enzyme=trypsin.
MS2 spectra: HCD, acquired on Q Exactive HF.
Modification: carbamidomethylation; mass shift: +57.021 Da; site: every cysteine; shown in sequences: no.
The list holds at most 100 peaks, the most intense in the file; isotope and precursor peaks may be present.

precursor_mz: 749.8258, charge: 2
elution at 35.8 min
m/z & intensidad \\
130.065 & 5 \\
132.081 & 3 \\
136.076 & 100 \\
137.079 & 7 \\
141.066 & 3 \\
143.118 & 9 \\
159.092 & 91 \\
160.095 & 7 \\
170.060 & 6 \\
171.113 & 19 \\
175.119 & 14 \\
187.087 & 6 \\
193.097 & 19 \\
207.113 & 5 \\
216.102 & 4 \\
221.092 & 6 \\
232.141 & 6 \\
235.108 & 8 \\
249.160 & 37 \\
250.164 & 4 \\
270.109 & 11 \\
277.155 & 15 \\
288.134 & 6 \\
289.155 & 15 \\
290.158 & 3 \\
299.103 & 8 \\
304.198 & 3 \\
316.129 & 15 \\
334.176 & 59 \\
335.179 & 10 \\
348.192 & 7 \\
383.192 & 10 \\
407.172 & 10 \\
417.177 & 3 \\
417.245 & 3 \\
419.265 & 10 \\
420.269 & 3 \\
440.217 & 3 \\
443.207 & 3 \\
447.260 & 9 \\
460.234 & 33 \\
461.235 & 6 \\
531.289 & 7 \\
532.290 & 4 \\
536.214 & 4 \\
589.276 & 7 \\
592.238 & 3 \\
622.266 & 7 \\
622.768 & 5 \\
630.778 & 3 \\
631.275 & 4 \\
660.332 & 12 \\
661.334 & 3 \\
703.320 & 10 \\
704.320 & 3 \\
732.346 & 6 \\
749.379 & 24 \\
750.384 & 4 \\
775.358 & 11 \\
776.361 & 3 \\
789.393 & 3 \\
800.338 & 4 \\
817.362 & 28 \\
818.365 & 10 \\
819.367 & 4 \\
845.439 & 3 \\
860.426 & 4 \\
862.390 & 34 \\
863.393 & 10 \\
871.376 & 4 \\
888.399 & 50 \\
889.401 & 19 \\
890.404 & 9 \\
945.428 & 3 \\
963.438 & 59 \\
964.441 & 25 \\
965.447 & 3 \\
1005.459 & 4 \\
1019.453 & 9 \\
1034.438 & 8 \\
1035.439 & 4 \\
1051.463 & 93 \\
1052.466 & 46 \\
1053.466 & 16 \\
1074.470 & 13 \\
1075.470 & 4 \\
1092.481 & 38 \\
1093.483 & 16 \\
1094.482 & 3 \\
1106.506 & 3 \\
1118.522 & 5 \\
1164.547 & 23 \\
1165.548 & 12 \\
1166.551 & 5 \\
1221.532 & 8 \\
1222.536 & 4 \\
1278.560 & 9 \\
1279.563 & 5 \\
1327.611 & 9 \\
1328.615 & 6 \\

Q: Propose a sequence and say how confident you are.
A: GYWETSDENLER (99%)

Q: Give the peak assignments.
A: 136.076 is Y immonium, 137.079 is Y immonium M+1, 159.092 is W immonium, 160.095 is W immonium M+1, 175.119 is y1, 193.097 is a2, 221.092 is b2, 288.134 is internal WE-CO, 316.129 is internal WE, 407.172 is b3, 417.177 is internal WET, 417.245 is y3, 531.289 is y4, 532.290 is y4 M+1, 536.214 is b4, 630.778 is y10-H2O 2+, 631.275 is y10-NH3 2+, 660.332 is y5, 661.334 is y5 M+1, 775.358 is y6, 776.361 is y6 M+1, 862.390 is y7, 863.393 is y7 M+1, 945.428 is y8-H2O, 963.438 is y8, 964.441 is y8 M+1, 965.447 is y8 M+2, 1074.470 is y9-H2O, 1075.470 is y9-H2O M+1, 1092.481 is y9, 1093.483 is y9 M+1, 1094.482 is y9 M+2, 1278.560 is y10, 1279.563 is y10 M+1
Probable second peptide in the scan: VAYIYANNEPMGR [z=2] - 171.113 is b2, 232.141 is y2, 334.176 is b3, 447.260 is b4, 460.234 is y4, 589.276 is y5, 703.320 is y6, 817.362 is y7, 888.399 is y8, 1051.463 is y9, 1164.547 is y10, 1327.611 is y11